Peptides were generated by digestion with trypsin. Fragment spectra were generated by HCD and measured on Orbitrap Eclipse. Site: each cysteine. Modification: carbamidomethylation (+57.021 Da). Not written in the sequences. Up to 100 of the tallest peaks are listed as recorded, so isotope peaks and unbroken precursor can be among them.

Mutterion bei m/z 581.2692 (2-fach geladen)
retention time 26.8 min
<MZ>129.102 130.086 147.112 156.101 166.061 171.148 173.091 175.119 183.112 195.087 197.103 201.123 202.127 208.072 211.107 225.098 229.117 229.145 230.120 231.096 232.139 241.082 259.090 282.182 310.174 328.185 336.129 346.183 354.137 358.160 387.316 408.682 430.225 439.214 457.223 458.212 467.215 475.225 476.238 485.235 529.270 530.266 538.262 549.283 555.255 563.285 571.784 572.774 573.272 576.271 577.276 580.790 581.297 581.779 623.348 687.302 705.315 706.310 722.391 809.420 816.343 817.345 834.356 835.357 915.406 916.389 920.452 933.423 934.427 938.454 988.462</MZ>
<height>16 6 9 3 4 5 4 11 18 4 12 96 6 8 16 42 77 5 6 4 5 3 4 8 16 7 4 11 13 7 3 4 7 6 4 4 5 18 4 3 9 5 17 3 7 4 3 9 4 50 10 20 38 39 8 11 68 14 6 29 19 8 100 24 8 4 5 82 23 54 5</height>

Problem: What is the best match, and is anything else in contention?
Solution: EVVEETENGR (very strong, 99%)

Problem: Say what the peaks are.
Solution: y(1) at 175.119, a(2) at 201.123, a(2) M+1 at 202.127, b(2)-H2O at 211.107, b(2) at 229.117, b(2) M+1 at 230.120, int ET at 231.096, y(2) at 232.139, int EE-H2O at 241.082, int EE at 259.090, b(3)-H2O at 310.174, b(3) at 328.185, y(3) at 346.183, int VEE at 358.160, b(4)-H2O at 439.214, b(4) at 457.223, y(8)-H2O^2 at 458.212, y(8)^2 at 467.215, y(4) at 475.225, y(5) at 576.271, y(5) M+1 at 577.276, y(6)-H2O at 687.302, y(6) at 705.315, y(7)-H2O at 816.343, y(7)-H2O M+1 at 817.345, y(7) at 834.356, y(7) M+1 at 835.357, y(8)-H2O at 915.406, y(8)-NH3 at 916.389, y(8) at 933.423, y(8) M+1 at 934.427

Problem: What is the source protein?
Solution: Prothymosin alpha (Ptma, A0A9J7FBS8), residues 220 to 229 (other genes whose proteins hold it: 2).

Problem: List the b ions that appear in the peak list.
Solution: b2, b3 and b4.